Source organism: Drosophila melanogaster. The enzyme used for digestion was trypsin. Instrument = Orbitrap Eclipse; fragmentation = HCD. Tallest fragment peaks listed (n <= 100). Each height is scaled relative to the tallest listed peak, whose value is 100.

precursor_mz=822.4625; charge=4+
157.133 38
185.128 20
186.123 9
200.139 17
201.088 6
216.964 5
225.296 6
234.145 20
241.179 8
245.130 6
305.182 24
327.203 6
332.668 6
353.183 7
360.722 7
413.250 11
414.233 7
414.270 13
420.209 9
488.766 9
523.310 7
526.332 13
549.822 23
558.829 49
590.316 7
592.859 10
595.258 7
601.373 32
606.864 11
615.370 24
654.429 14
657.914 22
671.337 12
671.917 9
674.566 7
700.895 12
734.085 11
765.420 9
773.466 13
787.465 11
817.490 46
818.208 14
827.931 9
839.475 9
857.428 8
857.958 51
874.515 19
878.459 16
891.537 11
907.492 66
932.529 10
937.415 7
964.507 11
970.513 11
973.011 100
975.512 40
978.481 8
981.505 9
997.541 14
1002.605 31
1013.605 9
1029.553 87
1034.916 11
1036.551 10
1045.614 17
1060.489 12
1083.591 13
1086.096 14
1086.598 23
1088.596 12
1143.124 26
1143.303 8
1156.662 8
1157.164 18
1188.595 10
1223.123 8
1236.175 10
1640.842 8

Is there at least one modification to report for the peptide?
Nope.

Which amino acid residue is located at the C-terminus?
K, lysine.

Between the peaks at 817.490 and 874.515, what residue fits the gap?
They sit 57.025 apart, and that matches glycine (G) (residue mass 57.021).

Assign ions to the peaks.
{"y2 +SK": 234.145, "y3 +A": 305.182, "y4 +D": 420.209, "y8": 878.459, "y9 +P": 975.512, "y10 +L": 1088.596, "y13^2 +VGR": 700.895, "y14^2 +E": 765.420, "y16^2 +AN": 857.958, "y17^2 +V": 907.492, "y18^2 +M": 973.011, "y19^2 +L": 1029.553, "y20^2 +I": 1086.096, "y21^2 +N": 1143.124, "y28^3": 1034.916, "b2 +AI": 185.128, "b6": 654.429, "b7 +Y": 817.490, "b8 +G": 874.515, "b9 +K": 1002.605, "b10^2 +N": 558.829, "b11^2 +I": 615.370, "b12^2 +L": 671.917, "b21^2": 1156.662, "y18-NH3^2": 964.507, "b10-H2O^2": 549.822, "b11-NH3^2": 606.864, "a2": 157.133, "p-NH3^4": 818.208, "int(GK)": 186.123, "int(LM)": 245.130, "int(GKNI)": 413.250, "int(PPTFLD)": 671.337, "y20^2 M+1": 1086.598, "b21^2 M+1": 1157.164}

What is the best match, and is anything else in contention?
AILSRLYGKNILMVANEVGRLPPTFLDASK
Estimated probability: 0.99